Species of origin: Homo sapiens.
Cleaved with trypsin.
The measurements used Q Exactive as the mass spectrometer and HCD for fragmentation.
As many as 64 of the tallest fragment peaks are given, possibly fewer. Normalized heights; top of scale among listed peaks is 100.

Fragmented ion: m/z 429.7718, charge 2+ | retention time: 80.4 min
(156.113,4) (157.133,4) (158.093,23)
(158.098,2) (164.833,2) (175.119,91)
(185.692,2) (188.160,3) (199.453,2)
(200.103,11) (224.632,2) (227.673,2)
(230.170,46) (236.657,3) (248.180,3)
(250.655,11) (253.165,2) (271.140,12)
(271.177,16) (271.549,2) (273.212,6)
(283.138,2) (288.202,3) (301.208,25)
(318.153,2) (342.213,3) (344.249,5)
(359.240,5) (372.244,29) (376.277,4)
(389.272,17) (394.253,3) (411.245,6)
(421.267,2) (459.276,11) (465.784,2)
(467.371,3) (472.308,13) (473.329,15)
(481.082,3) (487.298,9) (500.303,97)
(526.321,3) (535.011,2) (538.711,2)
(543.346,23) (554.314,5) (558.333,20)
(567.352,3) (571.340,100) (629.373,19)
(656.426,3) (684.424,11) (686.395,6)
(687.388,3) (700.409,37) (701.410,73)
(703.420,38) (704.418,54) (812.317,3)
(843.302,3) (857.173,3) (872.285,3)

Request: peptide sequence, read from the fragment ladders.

Neutral precursor mass: 857.529 Da, from m/z 429.7718 at charge 2+.

y ladder (C-terminus first), start = water + proton (19.018):
y1 175.119: +156.101 = R
y2 288.202: +113.083 = L/I
y3 359.240: +71.038 = A
y ion 487.298: +128.058 = tentatively Q, or A + G, order unknown
y ion 558.333: +71.035 = A
What is left from the last y ion to MH+: 300.20 = A with the terminal +229.16

b ladder, read from the N-terminal end, beginning with a proton (1.007):
b1 301.208: +300.201 = A with the terminal +229.16
b2 372.244: +71.036 = A
b ion 500.303: +128.059 = tentatively Q, or A + G, order unknown
b ion 571.340: +71.037 = A
b ion 684.424: +113.084 = L/I
Mass difference, last b ion to MH+ minus H2O: 156.10 = R

Reading, N- to C-terminus: (tmt)-AA[gap 128.059]ALR (unresolved stretches are given as masses). I and L are not distinguished.

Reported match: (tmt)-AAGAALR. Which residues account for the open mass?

Gap 128.059 -> GA (128.059)
Whole peptide: calculated 857.529 Da, measured 857.529.

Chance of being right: 0.95
Ion assignments: y1 at 175.12; y2 at 288.20; y3 at 359.24; y5 at 487.30; y6 at 558.33; b1 at 301.21; b2 at 372.24; b4 at 500.30; b5 at 571.34; b6 at 684.42; y1-NH3 at 158.09; y2-NH3 at 271.18; y3-NH3 at 342.21; a1 at 273.21; a2 at 344.25; a4 at 472.31; a5 at 543.35; a6 at 656.43; int. AGA at 200.10; int. AGAA at 271.14; whole tag at 230.17